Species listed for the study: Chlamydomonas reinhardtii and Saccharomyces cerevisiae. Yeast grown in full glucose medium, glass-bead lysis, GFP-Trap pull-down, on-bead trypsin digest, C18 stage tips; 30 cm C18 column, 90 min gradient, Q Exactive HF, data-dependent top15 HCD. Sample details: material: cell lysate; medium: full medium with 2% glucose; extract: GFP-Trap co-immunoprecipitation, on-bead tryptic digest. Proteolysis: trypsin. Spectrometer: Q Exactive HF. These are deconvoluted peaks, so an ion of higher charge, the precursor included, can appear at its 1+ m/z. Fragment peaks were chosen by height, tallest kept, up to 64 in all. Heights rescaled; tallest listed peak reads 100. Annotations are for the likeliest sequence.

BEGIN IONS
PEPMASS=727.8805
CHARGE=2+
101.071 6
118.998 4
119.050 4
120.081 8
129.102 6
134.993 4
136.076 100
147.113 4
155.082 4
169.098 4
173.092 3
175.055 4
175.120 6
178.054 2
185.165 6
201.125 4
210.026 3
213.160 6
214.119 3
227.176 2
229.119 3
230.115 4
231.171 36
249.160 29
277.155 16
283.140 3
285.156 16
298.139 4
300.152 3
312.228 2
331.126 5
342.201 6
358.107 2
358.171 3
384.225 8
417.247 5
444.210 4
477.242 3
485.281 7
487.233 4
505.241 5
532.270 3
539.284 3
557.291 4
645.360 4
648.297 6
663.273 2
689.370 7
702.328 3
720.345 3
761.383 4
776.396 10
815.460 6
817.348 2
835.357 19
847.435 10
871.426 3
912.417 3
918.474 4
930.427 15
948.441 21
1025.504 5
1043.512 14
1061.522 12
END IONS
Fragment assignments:
immonium Q	101.071
immonium F	120.081
immonium Y	136.076
b2-H2O	155.082
b2	173.092
DL-CO internal	201.125
y2-H2O	213.160
LL internal	227.176
DL internal	229.119
TQ internal	230.115
y2	231.171
LY-CO internal	249.160
LY internal	277.155
b3-H2O	283.140
SGAD internal	331.126
DLL internal	342.201
b4	358.171
a5	477.242
b5-H2O	487.233
b5	505.241
b8-H2O	702.328
b9-H2O	817.348
b9	835.357
b10-H2O	930.427
b10	948.441
b11-H2O	1043.512
b11	1061.522
Proposed sequence: ATQGFSGADLLYIV, high, 99%
Mods: none | Calculated mass: 1453.7453 Da | Precursor mass error: +0.8 ppm | Explained intensity: 65% | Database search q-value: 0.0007 | From protein: Cell division control protein 48 (CDC48, P25694) | Species: Saccharomyces cerevisiae | Peptide ends: one end was not made by the enzyme